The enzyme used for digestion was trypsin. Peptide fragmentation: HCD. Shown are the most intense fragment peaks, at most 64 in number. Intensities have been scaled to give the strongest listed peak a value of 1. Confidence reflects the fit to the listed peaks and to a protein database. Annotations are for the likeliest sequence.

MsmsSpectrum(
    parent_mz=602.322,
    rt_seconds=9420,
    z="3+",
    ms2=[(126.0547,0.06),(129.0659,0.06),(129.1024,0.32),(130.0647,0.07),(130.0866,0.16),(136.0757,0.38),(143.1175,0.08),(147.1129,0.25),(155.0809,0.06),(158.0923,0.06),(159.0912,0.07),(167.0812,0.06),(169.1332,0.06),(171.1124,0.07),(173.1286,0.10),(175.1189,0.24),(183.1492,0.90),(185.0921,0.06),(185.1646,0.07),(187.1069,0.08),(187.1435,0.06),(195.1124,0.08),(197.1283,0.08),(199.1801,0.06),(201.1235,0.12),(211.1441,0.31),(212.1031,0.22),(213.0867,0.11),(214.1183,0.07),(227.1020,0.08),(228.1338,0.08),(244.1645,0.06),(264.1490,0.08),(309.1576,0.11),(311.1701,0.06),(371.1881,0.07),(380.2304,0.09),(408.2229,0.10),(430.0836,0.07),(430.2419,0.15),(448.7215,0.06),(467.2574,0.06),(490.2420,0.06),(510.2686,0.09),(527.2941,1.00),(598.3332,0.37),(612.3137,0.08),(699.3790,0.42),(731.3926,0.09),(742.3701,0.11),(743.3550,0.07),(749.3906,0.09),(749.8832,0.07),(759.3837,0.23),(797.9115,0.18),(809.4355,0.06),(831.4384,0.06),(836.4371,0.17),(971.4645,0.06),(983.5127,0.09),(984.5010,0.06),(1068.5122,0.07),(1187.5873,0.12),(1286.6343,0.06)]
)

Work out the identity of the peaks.
y1 +R = 175.1189; y4 +PTG = 430.2419; y5 +P = 527.2941; y5^2 = 264.1490; y6 +A = 598.3332; y7 +T = 699.3790; y8 +H = 836.4371; y9 +F = 983.5127; y11 +GF = 1187.5873; y14^2 +PNV = 749.3906; y15^2 +P = 797.9115; b2 +PL = 211.1441; y1-17 = 158.0923; y5-17 = 510.2686; a2 = 183.1492; int(PP) = 195.1124; int(PN) = 212.1031; int(NV) = 214.1183; int(PPN) = 309.1576; int(PNV) = 311.1701; int(PPNV) = 408.2229; int(PPNVGF) = 612.3137

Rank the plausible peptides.
PLPPNVGFFHTAPPTGR, probability 99%